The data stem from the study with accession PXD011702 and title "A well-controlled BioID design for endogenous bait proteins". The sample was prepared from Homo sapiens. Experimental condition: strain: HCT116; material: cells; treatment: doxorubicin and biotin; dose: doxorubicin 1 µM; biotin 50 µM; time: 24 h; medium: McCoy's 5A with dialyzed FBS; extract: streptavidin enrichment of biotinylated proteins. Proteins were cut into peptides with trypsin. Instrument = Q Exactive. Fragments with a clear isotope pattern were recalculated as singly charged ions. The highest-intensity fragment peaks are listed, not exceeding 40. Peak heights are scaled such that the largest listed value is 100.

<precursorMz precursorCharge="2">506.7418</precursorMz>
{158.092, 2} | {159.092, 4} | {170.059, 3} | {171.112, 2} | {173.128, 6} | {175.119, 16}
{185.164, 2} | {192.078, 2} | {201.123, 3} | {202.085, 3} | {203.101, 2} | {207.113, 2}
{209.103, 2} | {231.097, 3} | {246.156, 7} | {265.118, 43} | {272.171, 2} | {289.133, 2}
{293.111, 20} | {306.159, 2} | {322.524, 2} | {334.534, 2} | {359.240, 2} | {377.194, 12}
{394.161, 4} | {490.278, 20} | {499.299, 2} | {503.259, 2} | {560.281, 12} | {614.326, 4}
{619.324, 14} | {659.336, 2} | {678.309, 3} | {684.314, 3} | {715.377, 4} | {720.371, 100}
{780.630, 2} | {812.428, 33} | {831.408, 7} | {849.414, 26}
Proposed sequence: YETELAMR
Confidence in the match: 0.99
Lower-ranked matches: none in contention
Chemical formula: C43H69N11O15S | Calculated mass: 1011.4695 Da | Bond coverage: 7 of 7 | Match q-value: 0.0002 | Source protein: Keratin, type I cytoskeletal 18 (KRT18, P05783) | Species: Homo sapiens | Measured neutral mass: 1011.469 Da | Order not shown by the fragments: none
Identified fragments: y6 at 720.371 | a2 at 265.118 | y7 at 849.414 | y4 at 490.278 | b2 at 293.111 | y1 at 175.119 | y5 at 619.324 | y3 at 377.194 | y7-H2O at 831.408 | b3 at 394.161 | int(ET) at 231.097 | y2-NH3 at 289.133 | y1-NH3 at 158.092 | int(ET-CO) at 203.101 | y2 at 306.159